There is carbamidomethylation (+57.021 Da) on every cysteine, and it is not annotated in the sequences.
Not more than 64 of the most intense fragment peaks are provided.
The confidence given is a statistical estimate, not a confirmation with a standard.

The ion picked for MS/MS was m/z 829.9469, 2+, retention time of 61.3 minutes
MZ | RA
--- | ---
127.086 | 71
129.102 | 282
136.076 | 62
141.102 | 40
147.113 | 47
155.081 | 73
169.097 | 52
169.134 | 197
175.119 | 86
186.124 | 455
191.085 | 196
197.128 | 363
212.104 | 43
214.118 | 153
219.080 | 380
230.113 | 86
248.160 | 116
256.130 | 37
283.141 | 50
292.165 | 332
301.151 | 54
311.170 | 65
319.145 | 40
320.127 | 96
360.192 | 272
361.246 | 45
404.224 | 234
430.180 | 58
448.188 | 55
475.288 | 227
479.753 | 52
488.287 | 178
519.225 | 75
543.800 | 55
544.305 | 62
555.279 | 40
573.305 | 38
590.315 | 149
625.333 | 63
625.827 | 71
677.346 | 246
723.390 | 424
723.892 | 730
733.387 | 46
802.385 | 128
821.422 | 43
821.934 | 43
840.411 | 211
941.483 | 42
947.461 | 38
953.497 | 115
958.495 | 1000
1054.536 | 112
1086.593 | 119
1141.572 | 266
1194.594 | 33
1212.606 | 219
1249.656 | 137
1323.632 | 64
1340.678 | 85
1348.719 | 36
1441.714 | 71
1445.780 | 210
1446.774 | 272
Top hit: NVPVYKPQTLDTQR - confident, 99%
Mods: none
Monoisotopic mass: 1657.8788 Da
Error: +0.3 ppm
Bonds covered: 8 of 13
Source protein: Choline dehydrogenase, mitochondrial (Chdh, Q8BJ64)
Location: 583-596
Species: Mus musculus
Precursor neutral mass: 1657.879 Da
Assignments:
175.119  y1 +R
404.224  y3 +TQ
733.387  y6 +TLD
958.495  y8 +PQ
479.753  y8++
1086.593  y9 +K
543.800  y9++
1249.656  y10 +Y
625.333  y10++
1348.719  y11 +V
1445.780  y12 +P
723.390  y12++
214.118  b2 +NV
311.170  b3 +P
573.305  b5 +VY
941.483  y8-NH3
186.124  a2
360.192  internal PVY
488.287  internal PVYK
555.279  internal PQTLD
136.076  imm Y
544.305  y9++ 13C
723.892  y12++ 13C
1446.774  y12 13C
Probably mixed in: M[Oxidation]ATQASTLYSNNITK, 2+, precursor 829.91. Ions: y1 147.113, b2 219.080, y2 248.160, b3 320.127, y3 361.246, b4 448.188, y4 475.288, b5 519.225

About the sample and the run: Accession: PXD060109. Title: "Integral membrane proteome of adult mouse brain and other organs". Source species: Mus musculus. The sample: genotype: wild type; material: kidney; extract: integral membrane fraction (carbonate-extracted); time: adult. Protein digestion was performed with trypsin.